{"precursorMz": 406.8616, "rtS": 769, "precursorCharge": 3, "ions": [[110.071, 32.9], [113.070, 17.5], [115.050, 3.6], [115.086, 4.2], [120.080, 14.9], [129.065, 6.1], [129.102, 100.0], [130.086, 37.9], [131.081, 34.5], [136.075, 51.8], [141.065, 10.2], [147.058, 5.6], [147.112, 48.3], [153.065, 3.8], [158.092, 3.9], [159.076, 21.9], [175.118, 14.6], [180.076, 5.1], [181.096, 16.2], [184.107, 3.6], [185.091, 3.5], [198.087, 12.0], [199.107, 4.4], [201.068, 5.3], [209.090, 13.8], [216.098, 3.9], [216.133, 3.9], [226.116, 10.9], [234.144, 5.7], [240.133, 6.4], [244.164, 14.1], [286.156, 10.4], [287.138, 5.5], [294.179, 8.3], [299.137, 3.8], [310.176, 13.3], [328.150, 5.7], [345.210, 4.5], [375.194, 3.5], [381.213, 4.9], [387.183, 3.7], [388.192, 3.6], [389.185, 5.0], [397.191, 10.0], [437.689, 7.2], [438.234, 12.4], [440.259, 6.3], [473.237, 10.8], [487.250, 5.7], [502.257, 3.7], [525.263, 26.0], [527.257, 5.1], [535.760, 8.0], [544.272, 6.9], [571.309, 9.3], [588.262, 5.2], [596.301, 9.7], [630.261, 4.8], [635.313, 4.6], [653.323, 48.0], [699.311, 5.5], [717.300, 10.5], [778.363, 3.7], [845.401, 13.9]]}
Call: MNKKEDYYK (prob. 0.99)
Mods: none
Cleavages seen: 8 of 8
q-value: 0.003
Measured neutral mass: 1217.563 Da
Order taken from the database: none
Peak labels:
- y1-H2O, 129.102
- Imm-Y, 136.075
- y1, 147.112
- y1-NH3, 130.086
- y6, 845.401
- y2, 310.176
- y3, 473.237
- y5, 717.300
- y8-NH3++, 535.760
- y8++, 544.272
- y7++, 487.250
- y4, 588.262

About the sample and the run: Peptides were generated by digestion with trypsin. Spectra from Orbitrap Exploris 480, fragmentation method HCD.